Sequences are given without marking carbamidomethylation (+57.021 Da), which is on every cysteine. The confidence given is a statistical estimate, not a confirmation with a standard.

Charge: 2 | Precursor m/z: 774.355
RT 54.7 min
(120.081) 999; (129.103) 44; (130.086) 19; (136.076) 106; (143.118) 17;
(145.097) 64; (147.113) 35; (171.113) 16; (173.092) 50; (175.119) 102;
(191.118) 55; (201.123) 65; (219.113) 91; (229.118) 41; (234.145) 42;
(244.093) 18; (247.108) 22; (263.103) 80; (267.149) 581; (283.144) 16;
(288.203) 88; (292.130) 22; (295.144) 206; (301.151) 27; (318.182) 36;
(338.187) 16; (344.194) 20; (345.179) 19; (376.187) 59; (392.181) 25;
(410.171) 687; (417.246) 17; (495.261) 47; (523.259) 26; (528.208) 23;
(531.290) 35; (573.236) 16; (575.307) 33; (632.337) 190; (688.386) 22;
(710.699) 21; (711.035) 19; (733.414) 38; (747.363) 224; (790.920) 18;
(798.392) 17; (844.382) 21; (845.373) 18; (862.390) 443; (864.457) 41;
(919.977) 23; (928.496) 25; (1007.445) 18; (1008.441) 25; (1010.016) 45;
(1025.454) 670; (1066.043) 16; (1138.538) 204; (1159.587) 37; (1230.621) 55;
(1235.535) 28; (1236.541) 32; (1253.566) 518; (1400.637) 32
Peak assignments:
175.119 y1
288.203 y2
417.246 y3
531.290 y4
632.337 y5
747.363 y6
862.390 y7
1025.454 y8
1138.538 y9
1253.566 y10
1400.637 y11
295.144 b2
410.171 b3
523.259 b4
844.382 y7-H2O
845.373 y7-NH3
1007.445 y8-H2O
1236.541 y10-NH3
267.149 a2
495.261 a4
201.123 internal DL-CO
229.118 internal DL
244.093 internal NE
263.103 internal FD
376.187 internal FDL
392.181 internal DLY
120.081 imm(F)
136.076 imm(Y)
Proposed peptides:
1. FFDLYDDTNELR	99%
Formula: C70H98N16O24 | Calculated mass: 1546.6940 Da | Share of listed intensity explained: 83% | Protein's organism: Photorhabdus laumondii | Precursor neutral mass: 1546.695 Da

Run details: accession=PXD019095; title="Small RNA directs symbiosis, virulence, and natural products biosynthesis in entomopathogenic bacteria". Sample organism: Photorhabdus laumondii. The protease used was trypsin. The instrument was Q Exactive.